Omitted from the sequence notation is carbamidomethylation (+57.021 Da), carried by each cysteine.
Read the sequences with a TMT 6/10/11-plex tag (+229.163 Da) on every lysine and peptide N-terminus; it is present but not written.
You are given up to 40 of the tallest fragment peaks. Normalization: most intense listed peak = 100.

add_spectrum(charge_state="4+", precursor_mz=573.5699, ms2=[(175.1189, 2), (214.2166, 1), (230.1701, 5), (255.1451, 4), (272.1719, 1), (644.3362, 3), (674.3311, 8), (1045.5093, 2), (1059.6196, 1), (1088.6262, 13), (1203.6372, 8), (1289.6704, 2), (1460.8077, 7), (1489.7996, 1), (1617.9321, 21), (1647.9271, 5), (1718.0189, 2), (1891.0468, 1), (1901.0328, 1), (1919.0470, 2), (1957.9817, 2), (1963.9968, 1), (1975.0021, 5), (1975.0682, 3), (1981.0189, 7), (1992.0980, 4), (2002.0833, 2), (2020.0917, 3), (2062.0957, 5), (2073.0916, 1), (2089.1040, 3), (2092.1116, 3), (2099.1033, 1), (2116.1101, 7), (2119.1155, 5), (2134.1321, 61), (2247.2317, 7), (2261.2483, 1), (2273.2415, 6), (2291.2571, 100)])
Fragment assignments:
y1 +R: 175.12
y2 +P: 272.17
y6: 644.34
y11: 1617.93
y14 +NQN[Deamidated]: 1975.07
b4: 674.33
b7 +GKD: 1203.64
b9 +SK: 1647.93
b12 +PSS: 1919.05
b13 +T: 2020.09
y2-NH3: 255.15
b12-H2O: 1901.03
b13-H2O: 2002.08
a12: 1891.05
a13: 1992.10
precursor: 2291.26
whole tag: 230.17
Peptide: SNQN[Deamidated]GKDSKPSSTPR (good)
Calculated mass: 2290.2486 Da
Matched intensity: 54%
Backbone bonds with an ion: 7 of 14
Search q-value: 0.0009
Source protein: Nucleophosmin (NPM1, P06748)
Protein positions: 207-221
Taxon: Homo sapiens
Observed mass: 2290.250 Da
Order not fixed by the main ion series: N2-N4, G5-D7, S8-K9, P10-S12

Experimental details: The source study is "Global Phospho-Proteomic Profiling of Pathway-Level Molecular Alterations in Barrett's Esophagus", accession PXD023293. The analysed material came from Homo sapiens. The sample: material: esophageal biopsy; multiplexed: Barrett's esophagus, paired adjacent normal and non-Barrett's control biopsies. Peptides were generated by digestion with trypsin. Spectra were acquired on Q Exactive HF-X. Fragment peaks have been charge-reduced to 1+ wherever their charge could be determined.